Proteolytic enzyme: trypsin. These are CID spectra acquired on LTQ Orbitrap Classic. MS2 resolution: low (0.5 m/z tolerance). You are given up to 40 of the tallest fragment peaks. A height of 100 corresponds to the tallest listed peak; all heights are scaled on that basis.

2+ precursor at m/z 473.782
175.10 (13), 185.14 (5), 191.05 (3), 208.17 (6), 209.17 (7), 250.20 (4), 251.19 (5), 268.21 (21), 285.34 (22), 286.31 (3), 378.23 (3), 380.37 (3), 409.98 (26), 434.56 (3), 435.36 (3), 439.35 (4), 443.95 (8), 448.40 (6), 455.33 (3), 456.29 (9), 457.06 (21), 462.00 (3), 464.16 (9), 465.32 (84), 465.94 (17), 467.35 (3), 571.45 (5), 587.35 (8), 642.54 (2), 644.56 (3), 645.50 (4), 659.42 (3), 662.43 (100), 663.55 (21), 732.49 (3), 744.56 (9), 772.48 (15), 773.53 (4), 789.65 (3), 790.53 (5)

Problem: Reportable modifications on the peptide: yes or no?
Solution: None.

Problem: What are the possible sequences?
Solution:
#1 KRPYNLR	95%

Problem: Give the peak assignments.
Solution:
| m/z | ion |
|---|---|
| 175.10 | y1 |
| 662.43 | y5 |
| 409.98 | y6^2 |
| 285.34 | b2 |
| 659.42 | b5 |
| 772.48 | b6 |
| 645.50 | y5-NH3 |
| 268.21 | b2-NH3 |
| 744.56 | a6 |
| 663.55 | y5+i |
| 773.53 | b6+i |

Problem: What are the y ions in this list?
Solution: y1, y5 and y6.

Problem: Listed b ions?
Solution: b2, b5 and b6.